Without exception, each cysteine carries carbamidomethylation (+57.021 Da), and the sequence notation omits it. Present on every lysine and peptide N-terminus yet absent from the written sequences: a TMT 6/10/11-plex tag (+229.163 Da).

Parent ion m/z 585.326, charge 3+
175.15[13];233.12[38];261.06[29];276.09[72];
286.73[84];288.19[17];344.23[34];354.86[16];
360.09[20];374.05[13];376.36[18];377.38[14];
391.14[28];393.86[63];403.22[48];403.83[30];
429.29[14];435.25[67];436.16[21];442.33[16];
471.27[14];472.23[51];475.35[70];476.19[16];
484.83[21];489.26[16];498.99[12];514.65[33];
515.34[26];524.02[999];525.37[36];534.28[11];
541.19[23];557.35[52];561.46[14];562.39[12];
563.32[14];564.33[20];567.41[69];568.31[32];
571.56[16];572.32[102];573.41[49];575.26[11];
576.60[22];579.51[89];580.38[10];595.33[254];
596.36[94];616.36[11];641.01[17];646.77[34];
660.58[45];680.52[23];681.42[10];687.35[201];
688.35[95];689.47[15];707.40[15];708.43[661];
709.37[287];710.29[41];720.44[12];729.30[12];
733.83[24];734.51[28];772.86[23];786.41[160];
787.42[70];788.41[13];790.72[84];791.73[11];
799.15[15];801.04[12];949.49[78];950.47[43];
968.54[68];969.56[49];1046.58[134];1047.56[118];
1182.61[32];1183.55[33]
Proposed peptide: FFALPYVDHFLR [high, 99%]
Chemical formula: C85[13C]4H125N18[15N]O18 | Theoretical neutral mass: 1752.9555 Da | Matched intensity: 75% | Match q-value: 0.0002 | From protein: Large ribosomal subunit protein uL29m (MRPL47, Q9HD33) | Location: 199-210
Identified fragments: 524.02 is y8 2+, 708.43 is b4, 709.37 is b4 iso1, 595.33 is b3, 687.35 is y5, 786.41 is y6, 1046.58 is y8, 572.32 is y4, 688.35 is y5 iso1, 596.36 is b3 iso1, 579.51 is parent-H2O 3+, 286.73 is y4 2+, 790.72 is b11 2+, 949.49 is y7, 475.35 is y7 2+, 567.41 is a3, 968.54 is b6, 435.25 is y3, 393.86 is y6 2+, 573.41 is y4 iso1, 969.56 is b6 iso1, 660.58 is b9 2+, 950.47 is y7 iso1, 525.37 is b7-H2O 2+, 1182.61 is b8, 733.83 is b10 2+, 436.16 is y3 iso1, 484.83 is b6 2+

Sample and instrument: Sampled organism(s): Homo sapiens. Sample conditions: fraction: 17. Cleaved with trypsin. Measured on Orbitrap Fusion Lumos (CID). Fragments were measured at unit resolution, so match them within 0.5 m/z.